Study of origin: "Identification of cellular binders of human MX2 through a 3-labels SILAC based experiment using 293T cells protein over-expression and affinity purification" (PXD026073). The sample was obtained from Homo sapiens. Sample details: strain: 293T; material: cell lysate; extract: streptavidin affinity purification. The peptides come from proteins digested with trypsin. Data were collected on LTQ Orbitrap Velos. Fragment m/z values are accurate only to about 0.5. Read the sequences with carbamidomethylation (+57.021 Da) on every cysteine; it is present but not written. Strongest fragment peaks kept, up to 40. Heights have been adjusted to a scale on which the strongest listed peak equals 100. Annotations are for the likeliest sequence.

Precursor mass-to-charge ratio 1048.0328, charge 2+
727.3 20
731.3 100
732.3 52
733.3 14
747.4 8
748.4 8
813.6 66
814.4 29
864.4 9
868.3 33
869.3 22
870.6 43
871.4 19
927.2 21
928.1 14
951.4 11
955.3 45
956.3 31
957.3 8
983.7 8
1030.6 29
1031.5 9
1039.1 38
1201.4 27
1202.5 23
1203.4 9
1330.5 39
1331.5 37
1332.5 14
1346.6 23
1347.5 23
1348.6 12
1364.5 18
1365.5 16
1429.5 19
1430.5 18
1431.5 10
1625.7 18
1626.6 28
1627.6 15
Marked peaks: y6+ = 731.3; y7+ +H = 868.3; y8+ +S = 955.3; y10+ +FV = 1201.4; y11+ +E = 1330.5; y12+ +V = 1429.5; y14+ +PV = 1625.7; y14++ = 813.6; y15++ +N = 870.6; y16++ +L = 927.2; y17++ +L = 983.7; b12+ = 1364.5; b7-H2O+ = 747.4; b7-NH3+ = 748.4; b12-H2O+ = 1346.6; parent-H2O++ = 1039.1; y6+ isotope = 732.3; y7+ isotope = 869.3; y8+ isotope = 956.3; y10+ isotope = 1202.5; y11+ isotope = 1331.5; b12-H2O+ isotope = 1347.5; b12+ isotope = 1365.5; y12+ isotope = 1430.5
Likeliest peptide: ELLNPVVEFVSHPSTTCR[+10.0083], high, 99%
PTMs: a heavy SILAC label on R18
Theoretical neutral mass: 2094.0443 Da
Matched intensity: 75%
Bond coverage: 10 of 17
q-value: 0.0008
Source protein: DNA-dependent protein kinase catalytic subunit (PRKDC, P78527)
Species: Homo sapiens
Observed mass: 2094.051 Da
Residues the ladder does not order: P5-V6, F9-V10, P13-R18